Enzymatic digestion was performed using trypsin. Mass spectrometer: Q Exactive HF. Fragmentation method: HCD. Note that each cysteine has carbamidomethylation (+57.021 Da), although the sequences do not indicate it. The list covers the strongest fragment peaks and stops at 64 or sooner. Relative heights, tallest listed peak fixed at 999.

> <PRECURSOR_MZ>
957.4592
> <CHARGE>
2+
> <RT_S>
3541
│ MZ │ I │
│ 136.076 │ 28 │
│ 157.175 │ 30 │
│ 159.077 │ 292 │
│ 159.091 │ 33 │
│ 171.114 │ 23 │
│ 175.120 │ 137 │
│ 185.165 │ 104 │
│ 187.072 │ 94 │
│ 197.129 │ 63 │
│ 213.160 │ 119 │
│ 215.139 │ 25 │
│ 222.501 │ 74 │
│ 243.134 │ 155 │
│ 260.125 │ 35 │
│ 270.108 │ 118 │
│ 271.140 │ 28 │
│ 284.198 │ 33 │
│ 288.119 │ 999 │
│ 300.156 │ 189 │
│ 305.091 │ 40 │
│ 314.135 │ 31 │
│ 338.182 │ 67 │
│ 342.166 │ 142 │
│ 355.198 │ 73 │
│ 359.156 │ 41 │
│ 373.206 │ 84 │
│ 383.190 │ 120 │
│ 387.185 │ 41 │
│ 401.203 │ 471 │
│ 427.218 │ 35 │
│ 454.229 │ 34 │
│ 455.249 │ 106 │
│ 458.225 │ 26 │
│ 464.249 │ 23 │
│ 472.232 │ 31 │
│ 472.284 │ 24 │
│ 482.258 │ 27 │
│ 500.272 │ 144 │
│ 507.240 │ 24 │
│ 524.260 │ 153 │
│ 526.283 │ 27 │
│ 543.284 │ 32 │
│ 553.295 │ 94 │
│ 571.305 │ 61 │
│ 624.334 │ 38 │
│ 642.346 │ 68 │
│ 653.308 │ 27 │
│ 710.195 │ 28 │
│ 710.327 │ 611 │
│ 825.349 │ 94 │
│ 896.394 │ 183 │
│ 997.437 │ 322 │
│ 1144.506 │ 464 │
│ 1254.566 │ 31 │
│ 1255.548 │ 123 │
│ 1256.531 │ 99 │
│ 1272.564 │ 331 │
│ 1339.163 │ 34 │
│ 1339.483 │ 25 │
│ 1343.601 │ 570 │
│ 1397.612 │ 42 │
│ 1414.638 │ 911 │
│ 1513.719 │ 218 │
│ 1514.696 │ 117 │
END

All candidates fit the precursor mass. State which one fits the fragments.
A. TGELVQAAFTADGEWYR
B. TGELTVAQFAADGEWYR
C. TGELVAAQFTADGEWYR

Answer: C

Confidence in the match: 99%
Fragment ions:
ion	m/z
y1	175.120
y2	338.182
y3	524.260
y4	653.308
y5	710.327
y6	825.349
y7	896.394
y8	997.437
y9	1144.506
y10	1272.564
y11	1343.601
y12	1414.638
y13	1513.719
b2	159.077
b3	288.119
b4	401.203
b5	500.272
b6	571.305
b7	642.346
y3-17	507.240
y10-18	1254.566
y10-17	1255.548
y12-17	1397.612
b3-18	270.108
b4-18	383.190
b5-18	482.258
b6-18	553.295
b7-18	624.334
a3	260.125
a4	373.206
int VA	171.114
int LV-28	185.165
int GE	187.072
int LV	213.160
int EL-28	215.139
int EL	243.134
int AAQ	271.140
int LVA	284.198
int GEL	300.156
imm. Y	136.076
imm. W	159.091